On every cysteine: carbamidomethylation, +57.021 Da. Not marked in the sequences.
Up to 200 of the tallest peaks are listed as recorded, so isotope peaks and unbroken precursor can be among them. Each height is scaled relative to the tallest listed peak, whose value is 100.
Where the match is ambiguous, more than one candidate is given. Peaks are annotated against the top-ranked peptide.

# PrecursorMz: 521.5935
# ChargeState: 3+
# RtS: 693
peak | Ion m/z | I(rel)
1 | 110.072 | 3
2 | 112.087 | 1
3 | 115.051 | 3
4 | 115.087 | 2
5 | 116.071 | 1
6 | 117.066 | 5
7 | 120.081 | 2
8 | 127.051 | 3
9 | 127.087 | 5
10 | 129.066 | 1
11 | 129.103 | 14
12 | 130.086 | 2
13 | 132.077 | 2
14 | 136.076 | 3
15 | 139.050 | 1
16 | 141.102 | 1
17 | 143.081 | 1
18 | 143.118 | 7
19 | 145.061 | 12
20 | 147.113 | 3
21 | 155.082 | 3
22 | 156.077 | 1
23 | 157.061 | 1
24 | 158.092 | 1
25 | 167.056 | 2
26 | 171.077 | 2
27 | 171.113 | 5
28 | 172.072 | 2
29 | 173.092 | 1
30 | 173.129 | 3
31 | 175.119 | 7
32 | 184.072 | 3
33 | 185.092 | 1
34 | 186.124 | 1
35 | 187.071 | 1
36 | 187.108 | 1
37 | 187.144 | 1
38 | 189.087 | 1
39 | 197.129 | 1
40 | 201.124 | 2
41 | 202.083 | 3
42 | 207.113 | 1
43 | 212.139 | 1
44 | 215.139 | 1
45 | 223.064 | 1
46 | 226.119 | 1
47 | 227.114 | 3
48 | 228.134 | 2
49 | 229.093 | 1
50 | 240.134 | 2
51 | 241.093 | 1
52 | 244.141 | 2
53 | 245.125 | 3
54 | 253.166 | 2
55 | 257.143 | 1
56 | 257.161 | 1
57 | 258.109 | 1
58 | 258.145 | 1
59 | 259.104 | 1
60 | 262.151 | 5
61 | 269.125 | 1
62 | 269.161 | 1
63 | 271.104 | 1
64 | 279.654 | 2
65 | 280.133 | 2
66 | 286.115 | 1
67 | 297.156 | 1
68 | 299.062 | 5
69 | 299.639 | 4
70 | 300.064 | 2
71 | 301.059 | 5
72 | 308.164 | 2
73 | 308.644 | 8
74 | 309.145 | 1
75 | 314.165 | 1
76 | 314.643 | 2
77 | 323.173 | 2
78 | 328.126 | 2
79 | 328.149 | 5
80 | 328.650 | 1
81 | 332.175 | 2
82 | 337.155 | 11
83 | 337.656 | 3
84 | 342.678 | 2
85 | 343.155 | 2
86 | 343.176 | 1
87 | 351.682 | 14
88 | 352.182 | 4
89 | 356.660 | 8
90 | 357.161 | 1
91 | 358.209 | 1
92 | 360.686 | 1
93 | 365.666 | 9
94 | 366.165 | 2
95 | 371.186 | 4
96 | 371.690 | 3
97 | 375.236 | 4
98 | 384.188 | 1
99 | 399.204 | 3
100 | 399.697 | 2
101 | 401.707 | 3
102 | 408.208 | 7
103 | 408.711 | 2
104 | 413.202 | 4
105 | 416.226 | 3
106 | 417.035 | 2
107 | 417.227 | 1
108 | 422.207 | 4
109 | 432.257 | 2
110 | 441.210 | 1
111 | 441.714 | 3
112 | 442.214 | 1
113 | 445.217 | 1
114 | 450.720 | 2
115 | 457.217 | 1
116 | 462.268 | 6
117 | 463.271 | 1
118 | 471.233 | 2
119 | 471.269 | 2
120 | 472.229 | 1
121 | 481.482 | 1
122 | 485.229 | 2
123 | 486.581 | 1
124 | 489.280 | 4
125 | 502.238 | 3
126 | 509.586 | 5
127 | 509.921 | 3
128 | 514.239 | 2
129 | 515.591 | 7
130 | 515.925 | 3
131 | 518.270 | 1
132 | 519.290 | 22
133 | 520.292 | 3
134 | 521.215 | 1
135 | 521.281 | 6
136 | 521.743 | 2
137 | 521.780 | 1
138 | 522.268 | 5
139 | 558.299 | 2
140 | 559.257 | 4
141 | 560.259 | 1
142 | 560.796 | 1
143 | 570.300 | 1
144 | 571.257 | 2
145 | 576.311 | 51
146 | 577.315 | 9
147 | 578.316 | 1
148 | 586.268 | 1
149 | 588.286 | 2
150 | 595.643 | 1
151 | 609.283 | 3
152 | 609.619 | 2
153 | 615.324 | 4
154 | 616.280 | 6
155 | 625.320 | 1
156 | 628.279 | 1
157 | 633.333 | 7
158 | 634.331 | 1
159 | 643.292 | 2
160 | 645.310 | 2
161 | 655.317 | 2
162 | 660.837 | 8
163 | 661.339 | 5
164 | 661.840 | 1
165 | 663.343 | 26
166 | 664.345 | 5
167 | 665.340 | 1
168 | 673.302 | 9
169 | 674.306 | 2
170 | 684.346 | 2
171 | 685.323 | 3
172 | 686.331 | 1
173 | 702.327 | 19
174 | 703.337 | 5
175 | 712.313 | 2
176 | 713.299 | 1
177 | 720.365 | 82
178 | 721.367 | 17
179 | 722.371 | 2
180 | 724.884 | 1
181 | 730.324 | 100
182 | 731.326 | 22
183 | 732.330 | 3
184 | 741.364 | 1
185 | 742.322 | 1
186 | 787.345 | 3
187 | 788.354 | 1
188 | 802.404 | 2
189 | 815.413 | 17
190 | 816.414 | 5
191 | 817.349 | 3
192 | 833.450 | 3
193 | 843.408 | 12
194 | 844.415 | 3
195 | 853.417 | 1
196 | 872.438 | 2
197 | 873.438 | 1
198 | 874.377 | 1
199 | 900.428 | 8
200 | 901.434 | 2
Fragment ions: no assignments
Peptide call: not identified
Precursor neutral mass: 1561.759 Da

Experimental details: The sample comes from Homo sapiens. Recorded for this sample: material: skin; fraction: lower gel band. Enzyme: trypsin. Spectra were acquired by HCD fragmentation; the instrument was Orbitrap Eclipse.